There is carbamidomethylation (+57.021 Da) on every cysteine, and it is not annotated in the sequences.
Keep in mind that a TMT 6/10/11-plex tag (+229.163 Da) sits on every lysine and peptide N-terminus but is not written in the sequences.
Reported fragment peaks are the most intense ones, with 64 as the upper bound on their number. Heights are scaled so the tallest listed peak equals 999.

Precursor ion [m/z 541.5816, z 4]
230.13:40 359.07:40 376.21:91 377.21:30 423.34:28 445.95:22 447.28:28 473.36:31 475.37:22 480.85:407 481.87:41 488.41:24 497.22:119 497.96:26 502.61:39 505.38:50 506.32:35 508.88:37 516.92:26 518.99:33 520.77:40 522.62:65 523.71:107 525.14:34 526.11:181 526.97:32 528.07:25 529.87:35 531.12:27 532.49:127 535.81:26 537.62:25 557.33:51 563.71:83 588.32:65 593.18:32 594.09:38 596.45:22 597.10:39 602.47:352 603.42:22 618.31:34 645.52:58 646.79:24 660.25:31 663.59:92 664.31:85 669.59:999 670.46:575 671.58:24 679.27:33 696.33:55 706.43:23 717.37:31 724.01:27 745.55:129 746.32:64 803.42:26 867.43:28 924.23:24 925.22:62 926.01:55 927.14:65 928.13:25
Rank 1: EKEDEKELVK
Confidence: 99%
Calculated monoisotopic mass: 2162.2970 Da; Explained intensity: 24%; Backbone bonds with an ion: 5 of 9; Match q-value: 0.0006; From protein: Remodeling and spacing factor 1 (RSF1, Q96T23); Taxon: Homo sapiens; Order taken from the database: E1-D4, E5-K6
Marked peaks:
230.13 40 none
359.07 40 none
376.21 91 y1
377.21 30 y1 iso1
423.34 28 none
445.95 22 none
447.28 28 none
473.36 31 none
475.37 22 y2
480.85 407 b4++
481.87 41 none
488.41 24 none
497.22 119 none
497.96 26 none
502.61 39 none
505.38 50 none
506.32 35 none
508.88 37 none
516.92 26 none
518.99 33 none
520.77 40 none
522.62 65 none
523.71 107 none
525.14 34 none
526.11 181 b7+++
526.97 32 none
528.07 25 none
529.87 35 none
531.12 27 none
532.49 127 none
535.81 26 none
537.62 25 none
557.33 51 none
563.71 83 b8+++
588.32 65 y3
593.18 32 none
594.09 38 none
596.45 22 none
597.10 39 none
602.47 352 y6++
603.42 22 none
618.31 34 none
645.52 58 none
646.79 24 none
660.25 31 none
663.59 92 none
664.31 85 none
669.59 999 none
670.46 575 none
671.58 24 none
679.27 33 none
696.33 55 none
706.43 23 none
717.37 31 y4
724.01 27 none
745.55 129 none
746.32 64 none
803.42 26 none
867.43 28 none
924.23 24 none
925.22 62 none
926.01 55 none
927.14 65 none
928.13 25 none

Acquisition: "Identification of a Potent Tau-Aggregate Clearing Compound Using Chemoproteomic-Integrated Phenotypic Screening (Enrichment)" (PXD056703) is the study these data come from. Source species: Homo sapiens. Sample details: strain: SH-SY5Y; material: cell lysate; extract: streptavidin enrichment of probe-labelled proteins. Cleavage enzyme: trypsin. Instrument: Orbitrap Fusion Lumos; fragmentation: CID. Expect fragment mass errors of up to 0.5 m/z.